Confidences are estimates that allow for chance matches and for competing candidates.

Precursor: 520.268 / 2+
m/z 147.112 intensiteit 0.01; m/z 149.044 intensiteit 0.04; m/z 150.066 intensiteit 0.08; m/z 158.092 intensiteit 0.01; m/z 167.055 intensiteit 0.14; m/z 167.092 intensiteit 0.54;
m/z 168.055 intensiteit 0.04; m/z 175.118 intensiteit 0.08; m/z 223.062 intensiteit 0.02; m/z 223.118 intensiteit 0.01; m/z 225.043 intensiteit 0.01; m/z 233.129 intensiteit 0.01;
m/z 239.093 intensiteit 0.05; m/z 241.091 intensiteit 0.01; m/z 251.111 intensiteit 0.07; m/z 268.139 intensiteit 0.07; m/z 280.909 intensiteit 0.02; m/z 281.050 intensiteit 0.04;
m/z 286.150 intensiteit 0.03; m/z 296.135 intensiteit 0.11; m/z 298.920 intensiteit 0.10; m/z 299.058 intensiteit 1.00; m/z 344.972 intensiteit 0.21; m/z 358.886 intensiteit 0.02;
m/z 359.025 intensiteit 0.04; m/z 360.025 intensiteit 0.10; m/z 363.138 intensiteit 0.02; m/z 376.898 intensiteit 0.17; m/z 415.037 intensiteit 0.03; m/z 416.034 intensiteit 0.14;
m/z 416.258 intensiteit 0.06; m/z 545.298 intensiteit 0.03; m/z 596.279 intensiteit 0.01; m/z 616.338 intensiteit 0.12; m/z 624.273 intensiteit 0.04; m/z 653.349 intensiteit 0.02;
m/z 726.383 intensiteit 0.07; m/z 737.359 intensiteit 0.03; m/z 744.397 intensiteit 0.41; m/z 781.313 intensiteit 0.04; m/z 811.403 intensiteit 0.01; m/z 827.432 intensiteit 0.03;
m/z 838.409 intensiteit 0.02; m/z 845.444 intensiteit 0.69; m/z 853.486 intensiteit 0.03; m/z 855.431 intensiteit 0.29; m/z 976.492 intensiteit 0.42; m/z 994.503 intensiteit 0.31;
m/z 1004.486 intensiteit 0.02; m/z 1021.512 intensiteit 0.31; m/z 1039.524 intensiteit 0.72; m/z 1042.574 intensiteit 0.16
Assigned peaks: [(175.12, "y1 +R"), (416.26, "y3 +LQ"), (545.30, "y4 +E"), (616.34, "y5 +A"), (744.40, "y6 +Q"), (845.44, "y7 +T"), (296.14, "b2 +H[Carbamidomethyl]T"), (624.27, "b5 +QAE"), (737.36, "b6 +L"), (158.09, "y1-17"), (286.15, "y2-17"), (726.38, "y6-18"), (827.43, "y7-18"), (167.09, "a1"), (268.14, "a2"), (596.28, "a5"), (1039.52, "p")]
Putative peptide: H[Carbamidomethyl]TQAELQR - 0.85; [Carbamidomethyl]-HTQAELQR - 0.05
Positional isomers that this scan does not fully resolve.
Chemical formula: C42H70N16O15
Calculated monoisotopic mass: 1038.5207 Da
Share of listed intensity explained: 44%
Backbone bonds with an ion: 7 of 7
Protein: Laminin subunit beta-2 (LAMB2, P55268)
Taxon: Homo sapiens

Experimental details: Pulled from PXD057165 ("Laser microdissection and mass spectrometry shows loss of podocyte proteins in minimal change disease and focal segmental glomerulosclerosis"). Derived from Homo sapiens. Conditions of this sample: material: kidney glomeruli (laser-microdissected, FFPE biopsy); clinical group: control (time zero kidney transplant). Digest: trypsin. The mass spectrometer was Q Exactive.